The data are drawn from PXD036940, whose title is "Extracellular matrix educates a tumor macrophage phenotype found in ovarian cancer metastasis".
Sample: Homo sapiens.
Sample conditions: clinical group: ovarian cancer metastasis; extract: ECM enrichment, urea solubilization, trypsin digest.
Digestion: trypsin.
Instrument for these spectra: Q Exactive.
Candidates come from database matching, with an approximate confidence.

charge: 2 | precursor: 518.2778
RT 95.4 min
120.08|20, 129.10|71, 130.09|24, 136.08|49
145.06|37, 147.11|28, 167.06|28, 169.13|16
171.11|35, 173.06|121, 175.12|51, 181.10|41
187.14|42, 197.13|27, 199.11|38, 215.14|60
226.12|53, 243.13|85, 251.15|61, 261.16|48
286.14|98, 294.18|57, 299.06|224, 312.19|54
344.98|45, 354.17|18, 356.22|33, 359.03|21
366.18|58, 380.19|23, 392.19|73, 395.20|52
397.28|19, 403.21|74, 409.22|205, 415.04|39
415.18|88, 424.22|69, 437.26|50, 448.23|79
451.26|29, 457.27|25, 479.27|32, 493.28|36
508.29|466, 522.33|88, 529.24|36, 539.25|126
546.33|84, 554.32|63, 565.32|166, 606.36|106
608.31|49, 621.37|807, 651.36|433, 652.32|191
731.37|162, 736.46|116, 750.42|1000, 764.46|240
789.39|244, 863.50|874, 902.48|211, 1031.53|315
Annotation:
175.12: y1 +R
409.22: y3 +YA
508.29: y4 +V
621.37: y5 +L
750.42: y6 +E
863.50: y7 +L
173.06: b1 +[+43.0058]-E
286.14: b2 +L
415.18: b3 +E
392.19: y3-NH3
145.06: a1
215.14: int(LE-CO)
243.13: int(LE)
356.22: int(LEL)
136.08: immonium Y
Best match: [+43.0058]-ELELVYAR
Estimated probability: 90%
PTMs: carbamylation on the N-terminus
Chemical formula: C46H74N12O15
Explained intensity: 49%
Backbone bonds with an ion: 6 of 7
Taxon: Homo sapiens
Neutral mass: 1034.541 Da
Residues the ladder does not order: Y6-A7